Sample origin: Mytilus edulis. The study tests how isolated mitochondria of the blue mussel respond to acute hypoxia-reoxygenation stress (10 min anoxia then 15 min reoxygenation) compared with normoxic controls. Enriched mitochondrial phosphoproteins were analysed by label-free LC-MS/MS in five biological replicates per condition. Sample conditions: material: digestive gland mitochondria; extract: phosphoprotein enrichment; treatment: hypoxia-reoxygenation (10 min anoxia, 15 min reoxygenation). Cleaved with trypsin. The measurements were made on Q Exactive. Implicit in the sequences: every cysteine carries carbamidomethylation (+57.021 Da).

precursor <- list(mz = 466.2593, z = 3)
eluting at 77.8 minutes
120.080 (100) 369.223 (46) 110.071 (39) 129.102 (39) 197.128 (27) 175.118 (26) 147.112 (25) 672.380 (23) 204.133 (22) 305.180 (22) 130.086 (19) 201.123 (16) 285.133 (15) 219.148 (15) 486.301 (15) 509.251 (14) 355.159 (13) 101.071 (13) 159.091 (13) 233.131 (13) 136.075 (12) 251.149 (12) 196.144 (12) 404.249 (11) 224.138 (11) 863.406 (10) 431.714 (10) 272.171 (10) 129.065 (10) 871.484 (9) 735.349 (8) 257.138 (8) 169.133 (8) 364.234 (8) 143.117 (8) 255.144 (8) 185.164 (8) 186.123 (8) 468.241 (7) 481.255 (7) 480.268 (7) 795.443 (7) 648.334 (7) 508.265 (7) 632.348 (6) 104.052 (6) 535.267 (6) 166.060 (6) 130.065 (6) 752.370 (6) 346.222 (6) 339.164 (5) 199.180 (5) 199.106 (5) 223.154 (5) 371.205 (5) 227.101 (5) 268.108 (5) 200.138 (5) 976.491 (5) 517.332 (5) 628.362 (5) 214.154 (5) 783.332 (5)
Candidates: {"QLFHPEQLVTGK": 0.99}
Molecular formula: C64H101N17O18
Bond coverage: 7 of 11
Observed mass: 1395.756 Da
Order not fixed by the main ion series: Q1-H4, P5-E6
Matched peaks: [(147.112, "y1"), (204.133, "y2"), (305.180, "y3"), (404.249, "y4"), (517.332, "y5"), (871.484, "y8"), (752.370, "b6"), (129.102, "y1-H2O"), (130.086, "y1-NH3"), (186.123, "y2-H2O"), (628.362, "y6-NH3"), (224.138, "b2-H2O"), (371.205, "b3-H2O"), (508.265, "b4-H2O"), (509.251, "b4-NH3"), (735.349, "b6-NH3"), (863.406, "b7-NH3"), (431.714, "b7-H2O^2"), (976.491, "b8-NH3"), (101.071, "a1"), (214.154, "a2"), (199.106, "int PE-CO"), (201.123, "int VT"), (227.101, "int PE"), (257.138, "int FH-CO"), (285.133, "int FH"), (355.159, "int PEQ"), (468.241, "int PEQL"), (110.071, "H immonium"), (120.080, "F immonium")]